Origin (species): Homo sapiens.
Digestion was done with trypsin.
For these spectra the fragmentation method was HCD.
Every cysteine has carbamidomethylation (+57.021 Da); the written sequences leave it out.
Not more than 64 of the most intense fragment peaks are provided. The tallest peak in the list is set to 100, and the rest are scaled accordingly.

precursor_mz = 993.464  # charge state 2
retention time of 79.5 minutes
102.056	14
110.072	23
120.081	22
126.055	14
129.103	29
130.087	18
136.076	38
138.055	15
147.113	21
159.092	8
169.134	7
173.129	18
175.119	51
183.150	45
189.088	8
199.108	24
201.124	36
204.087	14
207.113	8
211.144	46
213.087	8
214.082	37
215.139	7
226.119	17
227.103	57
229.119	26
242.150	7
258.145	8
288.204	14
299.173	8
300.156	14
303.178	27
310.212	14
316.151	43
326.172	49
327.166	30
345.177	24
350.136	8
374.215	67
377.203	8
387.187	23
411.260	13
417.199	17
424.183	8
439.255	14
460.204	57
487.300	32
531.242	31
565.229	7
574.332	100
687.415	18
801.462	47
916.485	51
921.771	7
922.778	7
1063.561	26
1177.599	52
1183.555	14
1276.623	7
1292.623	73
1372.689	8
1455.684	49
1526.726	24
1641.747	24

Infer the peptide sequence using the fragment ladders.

The precursor ion at m/z 993.464 carries charge 2+, so its neutral mass is 1984.913 Da.

y ladder, starting at 19.018 for water plus a proton, read from the C-terminus:
y1 175.119: +156.101 = R
y2 303.178: +128.059 = Q
y3 374.215: +71.037 = A
y4 487.300: +113.085 = L/I
y5 574.332: +87.032 = S
y6 687.415: +113.083 = L/I
y7 801.462: +114.047 = N
y8 916.485: +115.023 = D
y9 1063.561: +147.076 = F
y10 1177.599: +114.038 = N
y11 1292.623: +115.024 = D
y12 1455.684: +163.061 = Y
y13 1526.726: +71.042 = A
y14 1641.747: +115.021 = D
Remainder from the last y ion to MH+: 344.17 = a gap, left open

From a start of one proton (1.007), the b ions read from the N-terminal end:
b(n) 345.177: +344.170 = a gap, left open
b(n) 460.204: +115.027 = D
b(n) 531.242: +71.038 = A

From these steps alone: [344.170 Da]DAYDNFDNLSLAQR. L = Leu or Ile.

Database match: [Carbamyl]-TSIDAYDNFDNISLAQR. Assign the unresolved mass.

Gap 344.170 -> [Carbamyl]-TSI (344.170)
Calculated mass 1984.913 Da; observed 1984.913 Da.

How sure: 99%
Peak identities: 120.081 is F immonium | 136.076 is Y immonium | 173.129 is SI-CO internal | 175.119 is y1 | 201.124 is SI internal | 214.082 is b2-H2O | 229.119 is ID internal | 300.156 is IDA internal | 303.178 is y2 | 316.151 is SID internal | 327.166 is b3-H2O | 345.177 is b3 | 350.136 is DAY internal | 374.215 is y3 | 387.187 is SIDA internal | 460.204 is b4 | 487.300 is y4 | 531.242 is b5 | 574.332 is y5 | 687.415 is y6 | 801.462 is y7 | 916.485 is y8 | 1063.561 is y9 | 1177.599 is y10 | 1292.623 is y11 | 1455.684 is y12 | 1526.726 is y13 | 1641.747 is y14